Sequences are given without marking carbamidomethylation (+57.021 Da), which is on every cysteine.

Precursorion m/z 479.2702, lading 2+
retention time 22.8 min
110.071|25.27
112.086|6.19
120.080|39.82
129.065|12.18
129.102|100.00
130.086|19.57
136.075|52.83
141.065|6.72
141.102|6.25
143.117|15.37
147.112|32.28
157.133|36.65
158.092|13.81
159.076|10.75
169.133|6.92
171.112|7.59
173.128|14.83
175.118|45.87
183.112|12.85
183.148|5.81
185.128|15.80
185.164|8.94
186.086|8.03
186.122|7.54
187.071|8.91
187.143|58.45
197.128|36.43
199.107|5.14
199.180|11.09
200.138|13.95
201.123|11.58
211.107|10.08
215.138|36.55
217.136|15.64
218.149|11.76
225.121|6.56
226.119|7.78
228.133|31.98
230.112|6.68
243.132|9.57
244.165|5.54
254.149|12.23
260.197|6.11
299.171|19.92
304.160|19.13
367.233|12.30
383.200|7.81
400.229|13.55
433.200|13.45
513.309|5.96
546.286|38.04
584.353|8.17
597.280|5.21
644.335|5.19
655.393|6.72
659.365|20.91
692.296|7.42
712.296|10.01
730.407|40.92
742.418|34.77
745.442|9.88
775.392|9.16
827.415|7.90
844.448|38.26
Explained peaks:
* 112.086 = R-17 immonium
* 158.092 = y1-17
* 175.118 = y1
* 200.138 = a2
* 211.107 = b2-17
* 228.133 = b2
* 299.171 = b3
* 304.160 = y2
* 433.200 = y3
* 546.286 = y4
* 659.365 = y5
* 730.407 = y6
* 827.415 = y7-17
* 844.448 = y7
Possible peptides:
#1 INALIEER | 99%
Modifications: none
Mass error: -3.4 ppm
Share of listed intensity explained: 28%
Bond coverage: 7 of 7
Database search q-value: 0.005
Observed mass: 956.526 Da
Residues whose order the peaks leave open: none

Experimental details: Conditions of this sample: organism: human gut metagenome; material: feces (ex vivo cultured gut microbiota). Proteolysis was carried out with trypsin. Instrument and fragmentation method: Orbitrap Exploris 480, HCD.